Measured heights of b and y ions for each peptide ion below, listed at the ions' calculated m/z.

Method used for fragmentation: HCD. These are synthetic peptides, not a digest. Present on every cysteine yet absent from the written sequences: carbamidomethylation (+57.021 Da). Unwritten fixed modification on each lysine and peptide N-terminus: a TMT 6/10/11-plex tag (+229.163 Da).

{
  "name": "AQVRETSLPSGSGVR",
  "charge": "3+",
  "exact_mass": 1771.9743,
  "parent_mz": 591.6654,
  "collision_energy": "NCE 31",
  "msms": [[175.12,43,"y1"],[330.18,29,"y7++"],[342.72,14,"b4++"],[407.24,14,"b5++"],[557.82,57,"b8++"],[659.35,100,"y7"],[721.89,14,"b12++"],[750.40,71,"b13++"],[772.43,29,"y8"],[799.94,43,"b14++"],[960.51,14,"y10"],[1089.55,14,"y11"]]
}

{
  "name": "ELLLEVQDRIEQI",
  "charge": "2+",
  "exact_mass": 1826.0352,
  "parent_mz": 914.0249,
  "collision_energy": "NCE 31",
  "msms": [[359.21,50,"b1"],[472.30,50,"b2"],[585.38,50,"b3"],[658.39,75,"y5"],[698.46,50,"b4"],[784.45,100,"b11++"],[827.51,50,"b5"],[848.48,100,"b12++"],[1000.54,25,"y8"],[1169.66,25,"b8"],[1242.67,25,"y10"]]
}

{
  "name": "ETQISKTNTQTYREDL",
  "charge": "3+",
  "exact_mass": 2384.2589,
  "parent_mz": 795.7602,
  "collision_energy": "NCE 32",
  "msms": [[359.21,4,"b1"],[573.35,7,"b6++"],[588.32,4,"b3"],[623.87,2,"b7++"],[680.90,4,"b8++"],[701.40,2,"b4"],[731.42,4,"b9++"],[795.45,100,"b10++"],[842.94,2,"y12++"],[845.97,4,"b11++"],[927.50,2,"b12++"],[1014.03,4,"y15++"]]
}

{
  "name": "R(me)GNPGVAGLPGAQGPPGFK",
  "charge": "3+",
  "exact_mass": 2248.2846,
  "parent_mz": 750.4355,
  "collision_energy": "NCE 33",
  "msms": [[286.18,3,"b3++"],[339.21,20,"y4++"],[363.22,4,"b5++"],[376.28,24,"y1"],[387.74,100,"y5++"],[400.29,2,"b1"],[412.75,12,"b6++"],[416.25,9,"y6++"],[448.27,16,"b7++"],[476.78,94,"b8++"],[480.28,4,"y7++"],[515.80,1,"y8++"],[523.34,13,"y2"],[533.32,80,"b9++"],[571.35,7,"b3"],[580.37,21,"y3"],[581.85,3,"b10++"],[592.83,98,"y10++"],[610.36,21,"b11++"],[645.88,22,"b12++"],[649.38,3,"y11++"],[677.42,71,"y4"],[709.91,28,"b13++"],[725.43,4,"b5"],[738.42,29,"b14++"],[774.47,66,"y5"],[824.49,7,"b6"],[831.49,68,"y6"],[895.53,6,"b7"],[952.55,23,"b8"],[959.55,10,"y7"],[1030.59,4,"y8"],[1065.64,58,"b9"],[1087.61,7,"y9"],[1184.66,29,"y10"],[1219.71,2,"b11"],[1290.75,8,"b12"],[1418.81,6,"b13"],[1475.83,9,"b14"]]
}

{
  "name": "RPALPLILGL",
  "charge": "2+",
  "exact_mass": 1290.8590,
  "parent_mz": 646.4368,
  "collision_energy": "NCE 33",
  "msms": [[132.10,3,"y1"],[189.12,9,"y2"],[302.21,10,"y3"],[382.75,6,"b5++"],[386.27,3,"b1"],[415.29,1,"y4"],[439.29,36,"b6++"],[495.84,100,"b7++"],[552.38,86,"b8++"],[580.89,43,"b9++"],[625.43,3,"y6"],[667.45,8,"b4"],[877.58,15,"b6"],[990.67,21,"b7"],[1103.75,3,"b8"],[1160.77,1,"b9"]]
}

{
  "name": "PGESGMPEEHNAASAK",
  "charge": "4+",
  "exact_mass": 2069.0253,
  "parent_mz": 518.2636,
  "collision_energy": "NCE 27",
  "msms": [[224.16,3,"y2++"],[267.68,10,"y3++"],[376.28,39,"y1"],[428.22,7,"y10+++"],[447.31,42,"y2"],[464.26,3,"y7++"],[528.79,8,"y8++"],[534.34,100,"y3"],[593.31,3,"y9++"],[605.38,58,"y4"],[640.79,25,"b10++"],[641.83,66,"y10++"],[676.42,15,"y5"],[697.81,12,"b11++"],[733.33,5,"b12++"],[768.85,10,"b13++"],[788.38,7,"b6"],[790.46,3,"y6"]]
}

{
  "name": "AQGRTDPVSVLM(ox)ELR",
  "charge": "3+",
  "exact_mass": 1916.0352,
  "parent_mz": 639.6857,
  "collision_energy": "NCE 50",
  "msms": [[175.12,56,"y1"],[288.20,49,"y2"],[301.21,30,"b1"],[321.70,20,"b4++"],[372.22,7,"b5++"],[417.25,8,"y3"],[429.27,25,"b2"],[429.74,100,"b6++"],[478.26,6,"b7++"],[486.29,23,"b3"],[527.80,6,"b8++"],[571.31,16,"b9++"],[620.85,5,"b10++"],[642.39,2,"b4"],[677.39,1,"b11++"],[743.44,2,"b5"],[858.46,11,"b6"],[1054.58,2,"b8"],[1141.62,2,"b9"]]
}

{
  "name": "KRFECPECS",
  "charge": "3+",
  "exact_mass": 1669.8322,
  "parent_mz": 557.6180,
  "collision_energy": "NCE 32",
  "msms": [[106.05,8,"y1"],[266.08,33,"y2"],[372.27,2,"b2++"],[492.18,5,"y4"],[510.32,17,"b4++"],[590.34,16,"b5++"],[638.87,3,"b6++"],[652.21,2,"y5"],[703.39,100,"b7++"],[783.40,7,"b8++"]]
}

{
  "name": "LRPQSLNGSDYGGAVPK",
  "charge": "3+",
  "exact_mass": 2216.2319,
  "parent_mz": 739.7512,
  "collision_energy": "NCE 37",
  "msms": [[237.17,6,"y2++"],[343.25,8,"b1"],[362.74,2,"b4++"],[376.28,46,"y1"],[406.25,4,"b5++"],[462.80,2,"b6++"],[473.33,100,"y2"],[499.36,5,"b2"],[519.82,10,"b7++"],[548.33,4,"b8++"],[572.40,6,"y3"],[591.84,5,"b9++"],[596.41,2,"b3"],[649.36,45,"b10++"],[700.46,3,"y5"],[730.89,4,"b11++"],[757.48,5,"y6"],[759.40,9,"b12++"],[787.91,6,"b13++"],[811.50,4,"b5"],[924.58,2,"b6"],[1038.63,3,"b7"],[1182.68,2,"b9"],[1297.71,15,"b10"]]
}